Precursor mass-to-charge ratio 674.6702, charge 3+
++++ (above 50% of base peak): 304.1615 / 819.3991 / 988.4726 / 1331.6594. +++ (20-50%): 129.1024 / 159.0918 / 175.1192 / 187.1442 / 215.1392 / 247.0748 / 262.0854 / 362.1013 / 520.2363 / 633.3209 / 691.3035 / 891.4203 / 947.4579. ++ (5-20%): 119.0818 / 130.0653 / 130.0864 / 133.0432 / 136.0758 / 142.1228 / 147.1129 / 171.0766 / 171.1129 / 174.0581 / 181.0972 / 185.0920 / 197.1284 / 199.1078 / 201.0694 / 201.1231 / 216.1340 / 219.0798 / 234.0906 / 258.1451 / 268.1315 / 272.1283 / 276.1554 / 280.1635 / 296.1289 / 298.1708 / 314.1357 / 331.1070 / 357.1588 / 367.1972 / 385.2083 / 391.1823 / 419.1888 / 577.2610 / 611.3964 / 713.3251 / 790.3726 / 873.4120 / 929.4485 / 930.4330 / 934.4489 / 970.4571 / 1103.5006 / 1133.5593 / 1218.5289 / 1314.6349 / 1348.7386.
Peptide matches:
* ITC(+57.02)TSKPTSVQWLTDER (0.99)
Modifications: carbamidomethylation on C3 | Formula: C86H140N24O30S | Monoisotopic mass: 2020.9888 Da | Precursor error: -0.0 ppm | Intensity explained: 53% | Cleavages seen: 10 of 16 | Residues whose order the peaks leave open: I1-T2, C3-K6, P7-T8, S9-V10
Fragment ions: 175.12 is y1, 304.16 is y2, 419.19 is y3, 520.24 is y4, 633.32 is y5, 819.40 is y6, 947.46 is y7, 1133.56 is y9, 1331.66 is y11, 215.14 is b2, 929.45 is y7-H2O, 930.43 is y7-NH3, 1314.63 is y11-NH3, 197.13 is b2-H2O, 357.16 is b3-H2O, 187.14 is a2, 171.11 is PT-CO internal, 181.10 is PT-H2O internal, 199.11 is PT internal, 216.13 is SK internal, 234.09 is TC(+57.02)-CO internal, 262.09 is TC(+57.02) internal, 385.21 is PTSV internal, 133.04 is immonium C(cam), 159.09 is immonium W

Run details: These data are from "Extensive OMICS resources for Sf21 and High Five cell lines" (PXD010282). Organisms in this study: Spodoptera frugiperda and Trichoplusia ni. Sample details: strain: Sf21; material: cells; extract: tryptic peptides, high pH reversed-phase prefractionated; method: MaxQuant Andromeda peak list, HCD FTMS. The proteins underwent trypsin digestion. Where isotope peaks gave a fragment's charge, it was converted to its singly charged m/z.